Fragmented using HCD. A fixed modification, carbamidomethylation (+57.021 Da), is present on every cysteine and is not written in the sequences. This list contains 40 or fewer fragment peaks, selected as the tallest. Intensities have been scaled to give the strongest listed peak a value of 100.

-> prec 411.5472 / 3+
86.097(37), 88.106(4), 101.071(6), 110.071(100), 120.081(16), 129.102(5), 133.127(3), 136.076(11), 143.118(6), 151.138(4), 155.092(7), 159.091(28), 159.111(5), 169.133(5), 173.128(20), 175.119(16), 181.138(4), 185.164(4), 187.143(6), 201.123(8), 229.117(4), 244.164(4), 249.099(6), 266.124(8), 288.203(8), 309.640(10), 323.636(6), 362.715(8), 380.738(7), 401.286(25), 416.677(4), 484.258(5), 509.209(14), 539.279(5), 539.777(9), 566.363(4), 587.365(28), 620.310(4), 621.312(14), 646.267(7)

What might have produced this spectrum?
{"HQAGDHWLIR": "confident, 99%"}

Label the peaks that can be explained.
86.097 imm L/I | 101.071 imm Q | 110.071 imm H | 159.091 imm W | 175.119 y1 | 249.099 b2-NH3 | 266.124 b2 | 288.203 y2 | 323.636 b6^2 | 362.715 y5^2 | 401.286 y3 | 416.677 b7^2 | 484.258 y8^2 | 509.209 b5 | 539.279 y9-H2O^2 | 539.777 y9-NH3^2 | 587.365 y4 | 646.267 b6

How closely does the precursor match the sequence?
The calculated value is m/z 411.5476, and the resulting error is -1.0 ppm.

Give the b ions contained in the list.
b2, b5, b6 and b7.

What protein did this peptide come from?
Major vault protein (MVP, Q14764), residues 351 to 360.

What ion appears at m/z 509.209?
m/z: 509.209 | Ion: b5 | Description: the first 5 residues (HQAGD), charge 1+